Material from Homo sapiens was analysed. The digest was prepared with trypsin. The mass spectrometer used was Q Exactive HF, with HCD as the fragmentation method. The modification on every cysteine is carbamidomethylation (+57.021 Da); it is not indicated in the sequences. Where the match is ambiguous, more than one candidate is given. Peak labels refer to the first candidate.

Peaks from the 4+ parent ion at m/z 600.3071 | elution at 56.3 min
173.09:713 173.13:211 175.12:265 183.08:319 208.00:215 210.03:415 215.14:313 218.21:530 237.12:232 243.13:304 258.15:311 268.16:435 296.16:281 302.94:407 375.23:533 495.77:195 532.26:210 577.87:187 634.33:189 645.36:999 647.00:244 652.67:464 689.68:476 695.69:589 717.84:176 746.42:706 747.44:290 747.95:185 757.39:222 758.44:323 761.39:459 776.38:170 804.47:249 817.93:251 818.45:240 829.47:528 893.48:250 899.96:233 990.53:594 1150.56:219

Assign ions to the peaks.
- 175.12: y1
- 375.23: y3
- 645.36: y6
- 746.42: y7
- 893.48: y8
- 990.53: y9
- 495.77: y9^2
- 1150.56: y10
- 761.39: y13^2
- 817.93: y14^2
- 652.67: y17^3
- 695.69: y18^3
- 183.08: b2-H2O
- 296.16: b3-H2O
- 173.09: a2
- 215.14: int. IE-CO
- 243.13: int. IE
- 532.26: int. DKKC

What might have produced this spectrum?
EAIEGTYIDKKCPFTGNVSIR 99%

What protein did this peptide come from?
Small ribosomal subunit protein uS17 (RPS11, P62280), residues 49 to 69.

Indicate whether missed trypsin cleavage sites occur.
Count: 2. Location: after K10 and K11.